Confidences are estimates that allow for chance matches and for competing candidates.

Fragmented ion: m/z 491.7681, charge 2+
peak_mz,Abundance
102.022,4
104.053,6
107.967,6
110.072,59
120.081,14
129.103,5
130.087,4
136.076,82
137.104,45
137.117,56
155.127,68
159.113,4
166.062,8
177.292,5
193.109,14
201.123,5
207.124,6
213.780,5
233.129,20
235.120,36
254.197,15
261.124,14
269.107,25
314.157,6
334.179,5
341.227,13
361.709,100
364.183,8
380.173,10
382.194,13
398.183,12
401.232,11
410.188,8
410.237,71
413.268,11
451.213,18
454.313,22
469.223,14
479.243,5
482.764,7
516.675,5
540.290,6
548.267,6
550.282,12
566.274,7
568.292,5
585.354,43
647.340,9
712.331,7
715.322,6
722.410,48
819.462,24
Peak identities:
| m/z | ion |
|---|---|
| 155.13 | y1 |
| 254.20 | y2 |
| 341.23 | y3 |
| 454.31 | y4 |
| 585.35 | y5 |
| 722.41 | y6 |
| 361.71 | y6^2+ |
| 819.46 | y7 |
| 410.24 | y7^2+ |
| 261.12 | b2 |
| 398.18 | b3 |
| 137.12 | y1-H2O |
| 401.23 | y7-H2O^2+ |
| 380.17 | b3-H2O |
| 233.13 | a2 |
| 482.76 | precursor-H2O^2+ |
| 201.12 | internal LS |
| 207.12 | internal PH-CO |
| 235.12 | internal PH |
| 269.11 | internal HM |
| 382.19 | internal HML |
| 469.22 | internal HMLS |
| 479.24 | internal PHML |
| 566.27 | internal PHMLS |
| 104.05 | immonium M |
| 110.07 | immonium H |
| 136.08 | immonium Y |
Best hit: YPHMLSVK[Label:13C(6)15N(2)] - 99%
Mods: a heavy SILAC label on K8
Theoretical neutral mass: 981.5197 Da
Mass error: +2.0 ppm
Matched intensity: 78%
Bond coverage: 7 of 7
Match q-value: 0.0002
Source protein: U6 snRNA-associated Sm-like protein LSm2 (LSM2, Q9Y333)
Measured neutral mass: 981.522 Da
Order not shown by the fragments: none

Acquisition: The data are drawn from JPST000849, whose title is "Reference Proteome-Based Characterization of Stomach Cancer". The sample was prepared from Homo sapiens. Conditions of this sample: strain: SNU-1; material: cells; health: stomach cancer; fraction: fraction 7. Proteins were subjected to digestion with trypsin. Acquisition details: instrument Q Exactive, fragmentation HCD.